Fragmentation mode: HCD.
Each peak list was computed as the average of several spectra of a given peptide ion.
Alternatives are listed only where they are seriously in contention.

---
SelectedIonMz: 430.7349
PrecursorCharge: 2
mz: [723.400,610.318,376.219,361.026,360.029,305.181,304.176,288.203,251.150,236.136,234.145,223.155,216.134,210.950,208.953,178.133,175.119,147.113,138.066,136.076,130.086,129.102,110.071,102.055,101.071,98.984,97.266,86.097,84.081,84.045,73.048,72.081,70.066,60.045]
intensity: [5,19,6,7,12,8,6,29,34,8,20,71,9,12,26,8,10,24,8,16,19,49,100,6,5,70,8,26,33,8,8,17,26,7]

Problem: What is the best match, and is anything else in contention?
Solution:
  HIAYAASK (confident, 99%)

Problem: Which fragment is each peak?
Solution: imm. S (60.045) | imm. K-NH3 (84.081) | imm. L/I (86.097) | imm. H (110.071) | y1-H2O (129.102) | y1-NH3 (130.086) | imm. Y (136.076) | y1 (147.113) | y2-H2O (216.134) | a2 (223.155) | y2 (234.145) | b2 (251.150) | b3-H2O (304.176) | y3 (305.181) | y4 (376.219) | y6 (610.318) | y7 (723.400)